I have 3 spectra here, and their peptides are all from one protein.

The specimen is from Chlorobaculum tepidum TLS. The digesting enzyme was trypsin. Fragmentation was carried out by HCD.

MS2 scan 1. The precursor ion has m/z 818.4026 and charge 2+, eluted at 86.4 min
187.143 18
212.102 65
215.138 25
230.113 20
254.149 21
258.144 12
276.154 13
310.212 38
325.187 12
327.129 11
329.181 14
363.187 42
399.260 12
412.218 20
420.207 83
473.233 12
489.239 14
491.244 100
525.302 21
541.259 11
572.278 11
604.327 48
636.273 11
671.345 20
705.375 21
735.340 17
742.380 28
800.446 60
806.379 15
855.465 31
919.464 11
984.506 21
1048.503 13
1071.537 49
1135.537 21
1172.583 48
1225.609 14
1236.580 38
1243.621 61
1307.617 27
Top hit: GTAVATSELAVM[Oxidation]AGADR
Match probability: 99%
Ions assigned: {"212.102": "b3-H2O", "230.113": "b3", "329.181": "b4", "489.239": "y5", "572.278": "y6-CH4SO", "636.273": "y6", "671.345": "y7-CH4SO", "735.340": "y7", "742.380": "y8-CH4SO", "806.379": "y8", "855.465": "y9-CH4SO", "919.464": "y9", "984.506": "y10-CH4SO", "1048.503": "y10", "1071.537": "y11-CH4SO", "1135.537": "y11", "1172.583": "y12-CH4SO", "1236.580": "y12", "1243.621": "y13-CH4SO", "1307.617": "y13"}

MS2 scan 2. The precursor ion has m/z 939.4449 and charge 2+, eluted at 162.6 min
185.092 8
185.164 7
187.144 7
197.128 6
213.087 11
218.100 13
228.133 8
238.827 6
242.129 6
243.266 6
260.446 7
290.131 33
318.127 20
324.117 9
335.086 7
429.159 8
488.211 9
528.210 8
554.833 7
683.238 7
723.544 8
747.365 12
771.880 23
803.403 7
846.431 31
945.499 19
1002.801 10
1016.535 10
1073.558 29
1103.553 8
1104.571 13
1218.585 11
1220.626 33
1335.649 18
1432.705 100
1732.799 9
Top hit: WMQPDFGAVVQEVTDR
Match probability: 99%
Ions assigned: {"185.092": "internal PD-CO", "213.087": "internal PD", "228.133": "internal VQ", "290.131": "a2", "318.127": "b2", "429.159": "b3-NH3", "488.211": "internal QPDF", "747.365": "y6", "771.880": "y14-H2O++", "846.431": "y7", "945.499": "y8", "1016.535": "y9", "1073.558": "y10", "1220.626": "y11", "1335.649": "y12", "1432.705": "y13"}

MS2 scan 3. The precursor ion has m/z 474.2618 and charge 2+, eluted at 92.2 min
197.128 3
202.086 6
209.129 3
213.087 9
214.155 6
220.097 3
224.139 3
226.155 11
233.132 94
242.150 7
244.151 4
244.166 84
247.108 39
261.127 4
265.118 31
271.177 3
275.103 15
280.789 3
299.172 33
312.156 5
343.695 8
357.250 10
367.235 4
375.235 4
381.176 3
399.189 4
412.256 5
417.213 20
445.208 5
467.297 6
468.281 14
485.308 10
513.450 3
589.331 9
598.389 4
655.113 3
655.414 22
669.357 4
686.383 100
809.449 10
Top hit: EYGIQIPK
Match probability: 99%
Ions assigned: {"226.155": "y2-H2O", "244.166": "y2", "265.118": "a2", "275.103": "b2-H2O", "299.172": "internal GIQ", "357.250": "y3", "412.256": "internal GIQI", "445.208": "b4-H2O", "467.297": "y4-H2O", "468.281": "y4-NH3", "485.308": "y4", "598.389": "y5", "655.414": "y6"}

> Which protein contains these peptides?
2-isopropylmalate synthase (leuA-2, Q8KAP9).

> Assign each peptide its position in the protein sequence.
GTAVATSELAVMAGADR (250-266), EYGIQIPK (395-402), WMQPDFGAVVQEVTDR (403-418).

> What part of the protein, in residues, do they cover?
Of the 562 residues in the protein, the peptides cover 41, or 7%.